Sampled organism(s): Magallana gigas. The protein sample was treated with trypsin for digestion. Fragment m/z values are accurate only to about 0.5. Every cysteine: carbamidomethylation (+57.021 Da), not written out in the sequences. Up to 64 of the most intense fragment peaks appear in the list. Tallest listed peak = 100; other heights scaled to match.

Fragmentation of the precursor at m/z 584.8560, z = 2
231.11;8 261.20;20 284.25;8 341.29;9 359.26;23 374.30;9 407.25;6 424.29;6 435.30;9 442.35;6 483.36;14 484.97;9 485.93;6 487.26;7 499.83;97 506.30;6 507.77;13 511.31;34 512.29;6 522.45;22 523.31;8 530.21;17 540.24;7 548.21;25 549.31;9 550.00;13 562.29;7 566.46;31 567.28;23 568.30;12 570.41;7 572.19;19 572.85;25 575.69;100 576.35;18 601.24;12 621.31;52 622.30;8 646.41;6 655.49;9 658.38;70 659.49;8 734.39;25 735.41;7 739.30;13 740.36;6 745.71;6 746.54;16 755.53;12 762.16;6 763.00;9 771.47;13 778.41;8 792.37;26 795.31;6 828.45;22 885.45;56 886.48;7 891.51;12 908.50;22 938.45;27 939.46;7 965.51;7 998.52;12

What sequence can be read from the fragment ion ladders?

With m/z 584.8560 and charge 2+, the precursor has a neutral mass of 1167.697 Da.

The y series goes from the C-terminus, and its starting value is water plus a proton (19.018):
y ion 261.20: +242.18 = a gap (could be E + L/I, or K/Q + N, in either order)
y ion 374.30: +113.10 = L/I
y ion 487.26: +112.96 = L/I
y ion 601.24: +113.98 = N
y ion 658.38: +57.14 = G
y ion 771.47: +113.09 = L/I
y ion 828.45: +56.98 = G
y ion 885.45: +57.00 = G
y ion 998.52: +113.07 = L/I
Delta mass, final y ion to intact peptide (MH+): 170.18 = a gap (could be A + V, or G + L/I, in either order)

b ions in order from the N-terminus, measured from a proton (1.007):
b ion 284.25: +283.24 = a gap (could be P + W, in either order)
b ion 341.29: +57.04 = G
b ion 511.31: +170.02 = a gap (could be A + V, or G + L/I, in either order)
b ion 908.50: +397.19 = a gap (residues unknown)
b ion 965.51: +57.01 = G
Mass difference, last b ion to MH+ minus H2O: 185.18 = a gap (could be A + N, or G + K/Q, in either order)

Putting the steps together: {170.18}LGGLGNLLG{185.18}. This is not a full sequence. I and L are not distinguished.

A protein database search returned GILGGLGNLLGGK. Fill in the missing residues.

GI weighs 170.106, for the gap of 170.18.
GK weighs 185.116, for the gap of 185.18.
Total: 1167.698 Da calculated, 1167.697 Da from the precursor.

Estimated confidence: very high
Peak identities:
mz,ion
261.20,y3
374.30,y4
487.26,y5
601.24,y6
658.38,y7
771.47,y8
828.45,y9
885.45,y10
998.52,y11
499.83,y11++
284.25,b3
341.29,b4
511.31,b6
908.50,b10
965.51,b11
778.41,b9-NH3
891.51,b10-NH3
483.36,a6
575.69,precursor-H2O++
512.29,b6 iso1
659.49,y7 iso1
886.48,y10 iso1